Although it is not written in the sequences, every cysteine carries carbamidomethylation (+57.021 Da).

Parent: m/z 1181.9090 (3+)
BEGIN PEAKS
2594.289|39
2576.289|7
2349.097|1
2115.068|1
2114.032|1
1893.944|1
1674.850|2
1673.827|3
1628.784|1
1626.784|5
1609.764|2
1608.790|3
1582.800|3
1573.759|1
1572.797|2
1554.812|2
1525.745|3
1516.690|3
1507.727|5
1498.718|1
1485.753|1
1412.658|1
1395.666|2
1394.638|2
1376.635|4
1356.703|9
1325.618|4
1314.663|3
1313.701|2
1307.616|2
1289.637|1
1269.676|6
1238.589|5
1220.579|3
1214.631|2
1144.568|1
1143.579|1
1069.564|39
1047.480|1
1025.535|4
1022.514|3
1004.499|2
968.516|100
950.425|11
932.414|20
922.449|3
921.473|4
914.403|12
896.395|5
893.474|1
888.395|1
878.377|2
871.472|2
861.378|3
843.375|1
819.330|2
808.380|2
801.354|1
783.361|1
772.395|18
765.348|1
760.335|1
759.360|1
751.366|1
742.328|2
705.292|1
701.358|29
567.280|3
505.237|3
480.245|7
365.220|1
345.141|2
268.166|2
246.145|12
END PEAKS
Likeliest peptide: GGIGSSTSMTAPPGIDSPSGITSESSLTPVAPVSGDAR (prob. 90%)
Mods: none
Theoretical neutral mass: 3542.7046 Da
Precursor mass error: +0.2 ppm
Backbone bonds with an ion: 15 of 37
Organism: Sordaria macrospora
Observed mass: 3542.705 Da
Residues whose order the peaks leave open: G1-A11, P13-D16, P18-I21, S26-L27, P32-V33, S34-R38
Fragment assignments: int(PGI) at 268.166, int(PPGI) at 365.220, int(PPGID) at 480.245, y5 at 505.237, int(PPGIDS) at 567.280, y7 at 701.358, b9-H2O at 760.335, y8 at 772.395, b10-H2O at 861.378, y9 at 871.472, b11-H2O at 932.414, b11 at 950.425, y10 at 968.516, b12 at 1047.480, y11 at 1069.564, y13 at 1269.676, y14 at 1356.703, y15 at 1485.753, b17 at 1516.690, y16 at 1572.797, y17 at 1673.827, y22 at 2115.068, y27-H2O at 2576.289, y27 at 2594.289

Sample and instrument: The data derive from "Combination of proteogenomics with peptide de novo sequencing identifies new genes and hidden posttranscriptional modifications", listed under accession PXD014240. Sample from Sordaria macrospora. Conditions of this sample: strain: R19027 (wild type); genotype: wild type; genome: PRJNA391581; material: mycelium; time: 7 days; medium: BMM liquid medium; method: trypsin digestion, pH 8. Enzyme used for proteolysis: trypsin.